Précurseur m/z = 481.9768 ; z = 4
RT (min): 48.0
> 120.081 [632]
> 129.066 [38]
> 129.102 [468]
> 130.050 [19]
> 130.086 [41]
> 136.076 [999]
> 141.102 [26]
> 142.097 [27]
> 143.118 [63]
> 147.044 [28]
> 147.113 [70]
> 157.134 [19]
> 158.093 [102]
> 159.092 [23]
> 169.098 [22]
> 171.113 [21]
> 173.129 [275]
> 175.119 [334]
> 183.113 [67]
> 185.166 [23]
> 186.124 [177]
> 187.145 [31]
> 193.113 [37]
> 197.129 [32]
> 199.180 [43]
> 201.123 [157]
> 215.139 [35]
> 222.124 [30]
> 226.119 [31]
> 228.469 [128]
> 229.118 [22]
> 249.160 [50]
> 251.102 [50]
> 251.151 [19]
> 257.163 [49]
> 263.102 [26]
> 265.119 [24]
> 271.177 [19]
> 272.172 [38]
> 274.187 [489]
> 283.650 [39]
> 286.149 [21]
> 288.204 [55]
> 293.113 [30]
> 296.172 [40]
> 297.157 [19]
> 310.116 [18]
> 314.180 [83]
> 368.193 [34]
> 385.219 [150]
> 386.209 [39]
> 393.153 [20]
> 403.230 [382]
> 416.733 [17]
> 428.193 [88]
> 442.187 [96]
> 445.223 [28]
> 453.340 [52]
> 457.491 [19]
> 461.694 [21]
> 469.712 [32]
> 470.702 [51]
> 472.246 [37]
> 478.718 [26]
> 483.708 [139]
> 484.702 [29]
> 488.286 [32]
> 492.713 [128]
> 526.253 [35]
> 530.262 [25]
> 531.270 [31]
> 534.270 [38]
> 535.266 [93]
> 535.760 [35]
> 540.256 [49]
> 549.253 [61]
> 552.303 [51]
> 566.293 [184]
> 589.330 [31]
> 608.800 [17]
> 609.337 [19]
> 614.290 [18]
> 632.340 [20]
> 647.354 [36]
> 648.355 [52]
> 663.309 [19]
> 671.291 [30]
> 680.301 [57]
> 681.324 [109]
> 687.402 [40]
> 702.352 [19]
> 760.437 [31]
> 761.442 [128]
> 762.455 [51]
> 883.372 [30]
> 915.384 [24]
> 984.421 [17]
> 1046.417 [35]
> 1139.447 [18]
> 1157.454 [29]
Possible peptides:
- GKQMEDGHTLFDYEVR - 99%
Modifications: none; Molecular formula: C83H125N23O28S; Intensity explained: 62%; Bond coverage: 11 of 15; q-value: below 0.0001; Protein: E3 ubiquitin-protein ligase UHRF1 (UHRF1, Q96T88); Species: Homo sapiens; Stretches of unproven order: G1-K2, E5-H8
Peak labels:
120.081 immonium F
136.076 immonium Y
158.093 y1-17
169.098 b2-17
175.119 y1
186.124 b2
187.145 TL-28 internal
193.113 y3-18^2
197.129 TL-18 internal
201.123 EV-28 internal
215.139 TL internal
229.118 EV internal
257.163 y2-17
263.102 FD internal
265.119 YE-28 internal
274.187 y2
283.650 y4^2
293.113 YE internal
296.172 b3-18
297.157 b3-17
310.116 DGH internal
314.180 b3
385.219 y3-18
403.230 y3
428.193 b4-17
442.187 b8^2
445.223 b4
483.708 b9-18^2
492.713 b9^2
549.253 b10^2
566.293 y4
663.309 y5-18
680.301 b12^2
681.324 y5
883.372 b8
984.421 b9

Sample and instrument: Sample from Homo sapiens. The peptides result from digestion with trypsin. The peptide ions were fragmented by HCD; the mass spectrometer was Orbitrap Exploris 480.